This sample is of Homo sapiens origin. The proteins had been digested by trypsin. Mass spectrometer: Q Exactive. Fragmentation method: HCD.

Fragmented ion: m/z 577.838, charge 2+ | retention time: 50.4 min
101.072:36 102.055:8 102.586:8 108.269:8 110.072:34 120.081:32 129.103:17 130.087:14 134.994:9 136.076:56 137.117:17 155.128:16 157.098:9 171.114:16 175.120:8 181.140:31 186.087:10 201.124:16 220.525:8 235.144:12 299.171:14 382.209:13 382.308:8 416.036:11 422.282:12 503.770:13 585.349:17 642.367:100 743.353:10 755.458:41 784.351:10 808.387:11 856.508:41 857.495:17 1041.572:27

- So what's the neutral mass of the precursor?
  It is 1153.661 Da, since (m/z − 1.00728) × 2 gives that value.

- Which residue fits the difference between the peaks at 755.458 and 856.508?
  The observed gap, 101.050, agrees with the residue mass of threonine (T), 101.048.

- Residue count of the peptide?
  It contains 10 residues.

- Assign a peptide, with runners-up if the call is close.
  #1 IGQTIGYQIR(+6): 0.99

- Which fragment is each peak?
  101.072: immonium Q, 136.076: immonium Y, 171.114: b2, 181.140: y1, 186.087: internal-GQ, 299.171: b3, 382.209: b4-H2O, 422.282: y3, 585.349: y4, 642.367: y5, 755.458: y6, 856.508: y7, 1041.572: y9

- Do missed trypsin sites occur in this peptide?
  None.

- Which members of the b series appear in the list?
  b2 and b3.

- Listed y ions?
  y1, y3, y4, y5, y6, y7 and y9.

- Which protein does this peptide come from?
  3'-5' RNA helicase YTHDC2 (YTHDC2, Q9H6S0), residues 268 to 277.